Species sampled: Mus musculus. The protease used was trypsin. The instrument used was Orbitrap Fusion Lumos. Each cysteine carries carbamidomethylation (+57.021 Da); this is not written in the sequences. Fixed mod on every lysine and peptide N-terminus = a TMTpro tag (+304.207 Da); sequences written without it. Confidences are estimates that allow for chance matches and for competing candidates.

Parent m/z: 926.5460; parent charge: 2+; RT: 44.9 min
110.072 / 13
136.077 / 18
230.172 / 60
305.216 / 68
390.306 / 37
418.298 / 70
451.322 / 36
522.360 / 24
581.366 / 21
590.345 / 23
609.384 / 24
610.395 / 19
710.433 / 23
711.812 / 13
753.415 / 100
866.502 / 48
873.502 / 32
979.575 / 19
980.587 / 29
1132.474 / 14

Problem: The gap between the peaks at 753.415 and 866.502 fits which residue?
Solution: A gap of 113.087 fits leucine or isoleucine (L/I), residue mass 113.084.

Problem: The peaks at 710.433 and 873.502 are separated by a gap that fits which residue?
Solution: The gap is 163.069, which matches tyrosine (Y), residue mass 163.063.

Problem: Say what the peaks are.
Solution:
451.322,y1 +K
522.360,y2 +A
609.384,y3 +S
710.433,y4 +T
873.502,y5 +Y
418.298,b1 +I
581.366,b2 +Y
753.415,b4 +GD
866.502,b5 +I
979.575,b6 +I
390.306,a1
610.395,a3
136.077,immonium Y
305.216,cleaved tag

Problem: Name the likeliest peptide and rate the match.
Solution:
1. IYGDIIYTSAK, probability 0.99

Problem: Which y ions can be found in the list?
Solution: y1, y2, y3, y4 and y5.

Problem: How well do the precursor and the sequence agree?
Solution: The m/z calculates to 926.5392, so the error is +7.3 ppm.

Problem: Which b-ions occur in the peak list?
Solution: b1, b2, b4, b5 and b6.